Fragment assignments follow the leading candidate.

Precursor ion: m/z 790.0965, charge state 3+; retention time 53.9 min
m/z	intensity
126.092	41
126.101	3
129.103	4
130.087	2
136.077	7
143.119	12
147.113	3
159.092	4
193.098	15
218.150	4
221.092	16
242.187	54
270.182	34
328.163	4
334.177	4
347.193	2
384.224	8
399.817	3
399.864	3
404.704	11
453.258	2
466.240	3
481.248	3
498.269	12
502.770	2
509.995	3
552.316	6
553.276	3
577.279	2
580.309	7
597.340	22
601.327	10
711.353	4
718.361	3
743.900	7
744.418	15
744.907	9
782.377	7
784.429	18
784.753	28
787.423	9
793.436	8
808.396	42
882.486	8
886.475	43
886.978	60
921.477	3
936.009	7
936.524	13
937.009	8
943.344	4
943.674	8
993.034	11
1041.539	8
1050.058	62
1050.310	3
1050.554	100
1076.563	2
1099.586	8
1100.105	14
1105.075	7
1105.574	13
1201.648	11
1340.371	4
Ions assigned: 147.113: y1+ +K, 218.150: y2+ +A, 347.193: y3+ +E, 577.279: y5+ +TE, 787.423: y7+ +PL, 1201.648: y11+, 601.327: y11++, 743.900: y13++ +WV, 793.436: y14++ +V, 886.475: y15++ +W, 936.009: y16++ +V, 993.034: y17++ +N, 1050.058: y18++ +N, 1099.586: y19++ +V, 270.182: b2+ +K[+42.0106]V, 384.224: b3+ +N, 498.269: b4+ +N, 597.340: b5+ +V, 882.486: b7+ +WV, 129.103: y1-H2O+, 130.087: y1-NH3+, 1041.539: y18-NH3++, 481.248: b4-NH3+, 580.309: b5-NH3+, 1050.554: b8-H2O+, 143.119: a1+, 242.187: a2+, 328.163: int VNN, 126.092: imm K(ac)-NH3, 159.092: imm W, 886.978: y15++ iso1
Possible sequences:
- K[+42.0106]VNNVWVWVGTQKPLTEEAK (prob. 90%)
- [+42.0106]-KVNNVWVWVGTQKPLTEEAK (prob. 10%)
Same sequence; the site is what is uncertain.
Molecular formula: C109H170N28O31 | Mass error: +3.8 ppm | Protein match: E-selectin (SELE, P16581) | Observed mass: 2367.268 Da | Order not fixed by the main ion series: W8-V9, G10-K13, P14-L15, T16-E17

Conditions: Sample species: Homo sapiens. The digestion used trypsin. Acquired with HCD fragmentation.